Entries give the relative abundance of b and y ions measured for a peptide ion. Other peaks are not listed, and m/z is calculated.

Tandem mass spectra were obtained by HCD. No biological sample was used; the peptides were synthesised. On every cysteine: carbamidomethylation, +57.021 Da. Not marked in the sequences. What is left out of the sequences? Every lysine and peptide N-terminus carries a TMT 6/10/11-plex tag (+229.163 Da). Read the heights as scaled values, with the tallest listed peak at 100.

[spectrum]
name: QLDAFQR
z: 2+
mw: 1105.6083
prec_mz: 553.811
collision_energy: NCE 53
Mass	intensity	annotation
175.119	75.0	y1
303.178	8.0	y2
358.229	64.0	b1
450.246	4.0	y3
471.313	23.0	b2
521.283	29.0	y4
586.340	100.0	b3
636.310	2.0	y5
657.377	11.0	b4
804.445	1.0	b5

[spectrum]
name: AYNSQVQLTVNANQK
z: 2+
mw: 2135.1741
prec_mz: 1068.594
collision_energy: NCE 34
Mass	intensity	annotation
301.207	66.7	b1
376.276	65.6	y1
464.271	47.3	b2
504.334	43.0	y2
578.314	57.0	b3
618.377	54.8	y3
665.346	40.9	b4
689.414	45.2	y4
793.404	100.0	b5
803.457	94.6	y5
892.473	83.9	b6
902.526	48.4	y6
1003.573	74.2	y7
1020.531	76.4	b7
1116.657	46.2	y8
1133.615	45.2	b8
1234.663	34.4	b9
1244.716	53.8	y9
1333.731	18.3	b10
1343.784	28.0	y10
1447.774	14.0	b11
1471.843	8.6	y11
1518.811	6.5	b12
1558.875	9.7	y12
1632.854	6.5	b13
1672.918	3.2	y13
1760.913	4.3	b14
1835.981	3.2	y14

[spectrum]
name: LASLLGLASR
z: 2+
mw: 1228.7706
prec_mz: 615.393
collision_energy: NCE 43
Mass	intensity	annotation
175.119	57.0	y1
262.151	9.0	y2
333.188	9.0	y3
343.254	48.0	b1
414.291	29.0	b2
446.272	7.0	y4
501.323	55.0	b3
503.294	17.0	y5
614.407	68.0	b4
616.378	15.0	y6
727.492	31.0	b5
729.462	12.0	y7
784.513	100.0	b6
816.494	25.0	y8
887.531	53.0	y9
897.597	17.0	b7
968.634	7.0	b8

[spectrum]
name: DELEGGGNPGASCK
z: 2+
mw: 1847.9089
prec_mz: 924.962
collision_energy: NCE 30
Mass	intensity	annotation
345.197	29.0	b1
376.276	22.0	y1
474.240	41.0	b2
536.306	18.0	y2
567.282	1.0	y10++
587.324	27.0	b3
623.338	30.0	y3
694.376	10.0	y4
716.366	48.0	b4
751.397	9.0	y5
773.388	13.0	b5
830.409	14.0	b6
848.450	100.0	y6
887.431	17.0	b7
962.493	10.0	y7
1001.474	66.0	b8
1019.514	9.0	y8
1076.536	8.0	y9
1098.526	2.0	b9
1133.557	32.0	y10
1155.548	5.0	b10
1226.585	9.0	b11
1262.600	14.0	y11
1313.617	3.0	b12
1375.684	8.0	y12
1473.648	2.0	b13
1504.726	5.0	y13

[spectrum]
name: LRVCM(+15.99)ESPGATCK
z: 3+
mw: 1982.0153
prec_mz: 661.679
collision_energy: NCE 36
Mass	intensity	annotation
250.181	10.0	b2++
268.657	10.0	y2++
299.716	3.0	b3++
319.181	9.0	y3++
343.254	4.0	b1
376.276	42.0	y1
379.731	7.0	b4++
431.736	78.0	y6++
453.249	4.0	b5++
475.252	9.0	y7++
499.355	4.0	b2
517.770	25.0	b6++
536.306	65.0	y2
539.774	1.0	y8++
561.286	31.0	b7++
598.424	2.0	b3
609.812	2.0	b8++
637.354	75.0	y3
673.842	9.0	b10++
708.391	33.0	y4
724.365	4.0	b11++
765.413	63.0	y5
804.381	3.0	b12++
862.465	100.0	y6
949.497	25.0	y7
1034.532	6.0	b6
1078.540	7.0	y8
1121.564	11.0	b7
1275.639	2.0	b9
1346.676	2.0	b10

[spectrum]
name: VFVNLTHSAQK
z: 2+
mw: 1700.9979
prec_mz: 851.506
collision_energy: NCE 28
Mass	intensity	annotation
329.239	95.0	b1
376.276	39.0	y1
476.307	68.0	b2
504.334	35.0	y2
575.375	100.0	b3
613.856	11.0	y9++
662.403	63.0	y4
687.391	51.0	y10++
689.418	36.0	b4
799.462	74.0	y5
802.502	45.0	b5
900.510	62.0	y6
903.550	62.0	b6
1013.594	31.0	y7
1040.609	24.0	b7
1127.641	86.0	b8
1226.705	36.0	y9
1326.737	20.0	b10
1373.774	65.0	y10

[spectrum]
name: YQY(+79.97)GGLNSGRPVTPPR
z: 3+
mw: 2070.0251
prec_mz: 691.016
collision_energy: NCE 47
Mass	intensity	annotation
175.119	100.0	y1
272.172	25.0	y2
333.700	4.0	y6++
369.224	97.0	y3
393.234	69.0	b1
411.751	3.0	y7++
440.262	4.0	y8++
470.272	35.0	y4
483.778	6.0	y9++
521.292	89.0	b2
540.799	4.0	y10++
569.341	14.0	y5
597.341	3.0	y11++
625.852	4.0	y12++
654.363	6.0	y13++
666.393	96.0	y6
703.327	8.0	b10++
764.322	13.0	b3
775.877	2.0	y14++
801.387	4.0	b12++
821.343	16.0	b4
878.365	47.0	b5
991.449	10.0	b6
1105.492	4.0	b7

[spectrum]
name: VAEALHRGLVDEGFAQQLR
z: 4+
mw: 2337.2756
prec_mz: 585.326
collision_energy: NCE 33
Mass	intensity	annotation
175.119	23.0	y1
272.664	1.0	y4++
288.203	11.0	y2
308.182	1.0	y5++
329.239	10.0	b1
336.205	3.0	b7+++
355.212	5.0	b8+++
381.716	1.0	y6++
392.907	4.0	b9+++
400.276	7.0	b2
416.262	29.0	y3
425.753	2.0	b6++
425.929	2.0	b10+++
464.272	27.0	b11+++
503.803	9.0	b7++
507.286	5.0	b12+++
526.293	11.0	b13+++
529.318	20.0	b3
532.314	10.0	b8++
544.320	54.0	y4
588.856	29.0	b9++
600.355	20.0	b4
615.357	87.0	y5
638.390	19.0	b10++
695.904	100.0	b11++
713.440	11.0	b5
760.425	29.0	b12++
762.426	16.0	y6
788.936	89.0	b13++
813.429	2.0	y14++
819.447	19.0	y7
850.498	2.0	b6
862.470	14.0	b14++
897.989	4.0	b15++
948.490	4.0	y8
1063.517	4.0	y9

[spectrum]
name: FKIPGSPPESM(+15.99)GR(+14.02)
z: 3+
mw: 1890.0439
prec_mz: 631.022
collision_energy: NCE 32
Mass	intensity	annotation
189.135	6.0	y1
246.156	4.0	y2
353.663	3.0	y6++
367.752	27.0	b2++
377.239	5.0	b1
402.189	24.0	y7++
424.294	100.0	b3++
472.820	1.0	b4++
480.223	6.0	y4
501.331	16.0	b5++
522.743	4.0	y10++
544.847	56.0	b6++
593.373	3.0	b7++
706.421	16.0	b9++
734.497	5.0	b2
749.937	6.0	b10++
757.914	4.0	y12++
803.372	11.0	y7
823.455	3.0	b11++
847.581	9.0	b3
851.966	4.0	b12++
890.404	2.0	y8
947.425	2.0	y9
1001.655	1.0	b5
1044.478	17.0	y10
1088.687	8.0	b6

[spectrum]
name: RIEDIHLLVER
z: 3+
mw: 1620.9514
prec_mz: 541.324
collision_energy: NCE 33
Mass	intensity	annotation
175.119	45.0	y1
372.216	100.0	b4++
383.732	32.0	y6++
403.230	15.0	y3
428.758	6.0	b5++
440.274	21.0	y7++
497.288	72.0	b6++
497.788	7.0	y8++
516.314	40.0	y4
553.830	43.0	b7++
610.372	22.0	b8++
629.398	61.0	y5
743.425	47.0	b4
766.457	21.0	y6
856.509	8.0	b5
879.541	23.0	y7

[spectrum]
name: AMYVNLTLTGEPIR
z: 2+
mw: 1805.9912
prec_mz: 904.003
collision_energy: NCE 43
Mass	intensity	annotation
175.119	63.0	y1
288.203	5.0	y2
301.207	100.0	b1
385.256	77.0	y3
432.248	89.0	b2
514.298	4.0	y4
571.320	15.0	y5
595.311	84.0	b3
672.367	11.0	y6
694.380	38.0	b4
785.452	9.0	y7
808.422	55.0	b5
886.499	12.0	y8
921.507	17.0	b6
999.583	9.0	y9
1022.554	12.0	b7
1113.626	12.0	y10
1212.695	10.0	y11
1375.758	11.0	y12
1506.798	5.0	y13

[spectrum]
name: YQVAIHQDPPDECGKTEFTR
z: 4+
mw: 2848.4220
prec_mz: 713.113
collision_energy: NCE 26
Mass	intensity	annotation
471.274	16.7	b6++
535.303	16.7	b7++
592.817	100.0	b8++
678.843	16.7	y9++
682.656	16.7	y15+++
804.482	16.7	b5
833.409	100.0	y12++

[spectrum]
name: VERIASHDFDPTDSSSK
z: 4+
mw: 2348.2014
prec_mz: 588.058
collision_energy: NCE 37
Mass	intensity	annotation
232.158	1.0	y2++
307.695	6.0	b3++
329.239	6.0	b1
341.536	5.0	b7+++
376.276	38.0	y1
379.879	27.0	b8+++
399.755	4.0	b5++
428.901	2.0	b9+++
443.271	17.0	b6++
458.281	5.0	b2
463.308	59.0	y2
467.244	25.0	b10+++
475.753	1.0	y7++
511.801	20.0	b7++
550.340	33.0	y3
569.314	100.0	b8++
614.382	3.0	b3
637.372	33.0	y4
642.849	13.0	b9++
700.362	91.0	b10++
727.466	1.0	b4
748.888	1.0	b11++
752.399	24.0	y5
798.503	3.0	b5
853.446	7.0	y6
856.926	2.0	b13++
885.536	5.0	b6
950.499	3.0	y7
1022.594	1.0	b7
1137.621	3.0	b8
1399.717	2.0	b10

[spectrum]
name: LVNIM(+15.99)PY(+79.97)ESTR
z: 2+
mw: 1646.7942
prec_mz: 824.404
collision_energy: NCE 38
Mass	intensity	annotation
175.119	39.0	y1
276.167	16.0	y2
343.254	100.0	b1
363.199	33.0	y3
416.665	2.0	y6++
442.323	59.0	b2
492.241	6.0	y4
556.366	72.0	b3
669.450	55.0	b4
735.271	2.0	y5
816.485	15.0	b5
832.324	40.0	y6
1206.486	3.0	y9
1305.554	2.0	y10
1473.690	2.0	b10